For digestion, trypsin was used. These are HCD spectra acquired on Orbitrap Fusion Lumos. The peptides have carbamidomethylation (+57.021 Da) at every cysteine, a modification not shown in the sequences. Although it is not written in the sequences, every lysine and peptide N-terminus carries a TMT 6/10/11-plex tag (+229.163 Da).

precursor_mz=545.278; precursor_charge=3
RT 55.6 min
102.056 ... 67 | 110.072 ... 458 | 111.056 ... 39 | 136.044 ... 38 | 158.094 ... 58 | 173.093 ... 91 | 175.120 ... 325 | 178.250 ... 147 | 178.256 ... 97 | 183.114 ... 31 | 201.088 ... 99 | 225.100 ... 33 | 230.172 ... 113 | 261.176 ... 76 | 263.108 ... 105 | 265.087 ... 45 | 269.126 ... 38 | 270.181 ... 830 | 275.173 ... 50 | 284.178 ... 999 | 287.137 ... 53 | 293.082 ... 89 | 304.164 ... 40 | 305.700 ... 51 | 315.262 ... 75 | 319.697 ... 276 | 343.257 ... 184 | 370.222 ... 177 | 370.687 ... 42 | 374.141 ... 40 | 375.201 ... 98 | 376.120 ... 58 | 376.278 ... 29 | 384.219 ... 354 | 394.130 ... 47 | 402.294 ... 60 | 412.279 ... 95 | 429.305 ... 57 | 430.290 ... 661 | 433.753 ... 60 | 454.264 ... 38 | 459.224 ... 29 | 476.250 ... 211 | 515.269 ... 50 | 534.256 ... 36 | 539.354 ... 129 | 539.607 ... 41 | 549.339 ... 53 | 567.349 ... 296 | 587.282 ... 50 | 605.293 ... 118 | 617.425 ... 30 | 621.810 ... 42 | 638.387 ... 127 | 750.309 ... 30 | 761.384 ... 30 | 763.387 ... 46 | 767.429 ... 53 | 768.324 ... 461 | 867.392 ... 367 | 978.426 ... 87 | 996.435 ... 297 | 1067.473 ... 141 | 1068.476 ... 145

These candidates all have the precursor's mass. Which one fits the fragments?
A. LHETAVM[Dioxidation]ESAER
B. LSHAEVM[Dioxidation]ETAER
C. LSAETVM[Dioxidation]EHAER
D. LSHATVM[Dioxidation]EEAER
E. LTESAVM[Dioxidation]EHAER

B, that is, LSHAEVM[Dioxidation]ETAER. Ion types: b and y; matched: 4 for A, 19 for B, 5 for C, 12 for D and 4 for E.

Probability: 90%
Fragment annotation: {"imm(E)": 102.056, "imm(H)": 110.072, "y1-NH3": 158.094, "int. TA": 173.093, "y1": 175.120, "int. AE": 201.088, "int. SH": 225.100, "tag ion": 230.172, "int. VM[Dioxidation]": 263.108, "int. M[Dioxidation]E-CO": 265.087, "b3-H2O^2": 275.173, "b3^2": 284.178, "y2-NH3": 287.137, "int. M[Dioxidation]E": 293.082, "y2": 304.164, "a1": 315.262, "b4^2": 319.697, "b1": 343.257, "y3": 375.201, "int. M[Dioxidation]ET-H2O": 376.120, "b5^2": 384.219, "int. M[Dioxidation]ET": 394.130, "a2": 402.294, "b2-H2O": 412.279, "b2": 430.290, "b6^2": 433.753, "y4-NH3": 459.224, "y4": 476.250, "b7^2": 515.269, "a3": 539.354, "parent-NH3^3": 539.607, "b3-H2O": 549.339, "b3": 567.349, "y5-H2O": 587.282, "y5": 605.293, "b4": 638.387, "y6-H2O": 750.309, "b5": 767.429, "y6": 768.324, "y7": 867.392, "y8-H2O": 978.426, "y8": 996.435, "y9": 1067.473, "y9 M+1": 1068.476}